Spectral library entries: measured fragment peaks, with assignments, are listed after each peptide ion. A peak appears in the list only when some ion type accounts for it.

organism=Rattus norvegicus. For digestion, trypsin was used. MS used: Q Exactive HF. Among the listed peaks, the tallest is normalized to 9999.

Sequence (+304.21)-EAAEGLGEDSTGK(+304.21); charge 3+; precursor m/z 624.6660
	[143.118,414] [int GL-CO]
	[159.076,544] [int TG]
	[171.113,306] [int GL]
	[187.071,1319] [int EG]
	[203.066,311] [int DS]
	[228.134,213] [int GLG]
	[284.088,230] [int GED-H2O]
	[302.098,633] [int GED]
	[305.214,380] [tag ion]
	[434.257,812] [b1]
	[451.320,1514] [y1]
	[505.294,1540] [b2]
	[508.341,5722] [y2]
	[548.337,249] [a3]
	[576.331,2920] [b3]
	[609.389,2522] [y3]
	[677.379,301] [a4]
	[696.421,1665] [y4]
	[705.373,3144] [b4]
	[744.385,659] [b5-H2O]
	[762.395,9999] [b5]
	[793.438,322] [y5-H2O]
	[811.447,1341] [y5]
	[847.484,908] [a6]
	[875.478,2484] [b6]
	[932.500,1485] [b7]
	[979.500,216] [y7-H2O]
	[997.512,435] [y7]
	[1061.542,528] [b8]
	[1158.559,291] [b9-H2O]
	[1176.571,392] [b9]
How sure: confident

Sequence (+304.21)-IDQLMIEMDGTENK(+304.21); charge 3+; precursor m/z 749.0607
	[305.214,3149] [tag ion]
	[418.298,2588] [b1]
	[451.320,6115] [y1]
	[533.325,5288] [b2]
	[565.363,9999] [y2]
	[661.384,7675] [b3]
	[694.405,1574] [y3]
	[774.468,6351] [b4]
	[852.474,863] [y5]
	[905.508,1886] [b5]
How sure: confident

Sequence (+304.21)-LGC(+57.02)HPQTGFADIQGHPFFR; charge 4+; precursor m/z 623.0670
	[110.071,8100] [H immonium]
	[120.081,1678] [F immonium]
	[175.119,1194] [y1]
	[226.118,1224] [int PQ]
	[418.298,680] [b1]
	[469.255,571] [y3]
	[475.319,603] [b2]
	[566.308,9999] [y4]
	[607.356,993] [a3]
	[635.351,2783] [b3]
	[703.367,1598] [y5]
	[735.857,554] [b11-H2O++]
	[744.414,2827] [a4]
	[760.389,5019] [y6]
	[772.409,4357] [b4]
	[871.419,1424] [y7-NH3]
	[888.447,2915] [y7]
	[997.520,1150] [b6]
	[1001.531,1340] [y8]
	[1116.558,1216] [y9]
	[1155.589,1503] [b8]
	[1187.595,846] [y10]
	[1274.663,1180] [a9]
	[1302.658,2101] [b9]
	[1373.694,1390] [b10]
	[1391.683,669] [y12]
	[1488.722,9594] [b11]
	[1492.732,991] [y13]
	[1717.843,572] [y15]
How sure: confident